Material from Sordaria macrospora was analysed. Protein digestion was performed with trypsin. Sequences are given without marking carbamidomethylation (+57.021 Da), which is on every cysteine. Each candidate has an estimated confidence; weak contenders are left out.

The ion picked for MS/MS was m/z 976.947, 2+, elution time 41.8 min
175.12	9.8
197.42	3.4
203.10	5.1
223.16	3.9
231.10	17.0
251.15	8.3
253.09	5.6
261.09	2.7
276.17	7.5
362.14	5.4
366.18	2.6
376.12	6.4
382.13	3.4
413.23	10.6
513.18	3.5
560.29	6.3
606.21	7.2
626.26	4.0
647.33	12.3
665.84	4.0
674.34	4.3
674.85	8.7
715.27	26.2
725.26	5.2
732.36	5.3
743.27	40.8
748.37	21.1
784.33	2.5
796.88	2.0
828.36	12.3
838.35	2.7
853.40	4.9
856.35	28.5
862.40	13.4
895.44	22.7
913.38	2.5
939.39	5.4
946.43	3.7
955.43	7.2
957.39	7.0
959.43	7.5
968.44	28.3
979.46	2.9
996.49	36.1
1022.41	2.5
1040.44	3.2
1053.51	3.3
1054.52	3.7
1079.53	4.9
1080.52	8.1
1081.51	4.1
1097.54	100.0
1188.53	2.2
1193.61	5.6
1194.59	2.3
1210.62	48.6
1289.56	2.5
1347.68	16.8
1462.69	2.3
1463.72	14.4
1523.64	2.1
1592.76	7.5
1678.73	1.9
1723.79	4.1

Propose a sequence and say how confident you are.
TEMEDHLTTFTSFHTR (secure, 99%)

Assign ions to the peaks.
y1 = 175.12 | y2 = 276.17 | y3 = 413.23 | y4 = 560.29 | y5 = 647.33 | y6 = 748.37 | y7 = 895.44 | y8 = 996.49 | y9 = 1097.54 | y10 = 1210.62 | y11 = 1347.68 | y11^2 = 674.34 | y12 = 1462.69 | b2 = 231.10 | b3 = 362.14 | b5 = 606.21 | b6 = 743.27 | b7 = 856.35 | b8 = 957.39 | y8-NH3 = 979.46 | y9-H2O = 1079.53 | b6-H2O = 725.26 | b8-H2O = 939.39 | b9-H2O = 1040.44 | a2 = 203.10 | a6 = 715.27 | a7 = 828.36 | parent-NH3^2 = 968.44 | HL-CO internal = 223.16 | HL internal = 251.15 | DH internal = 253.09 | EM internal = 261.09 | DHL internal = 366.18 | MED internal = 376.12 | EDH internal = 382.13 | MEDH internal = 513.18

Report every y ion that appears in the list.
y1, y2, y3, y4, y5, y6, y7, y8, y9, y10, y11 and y12.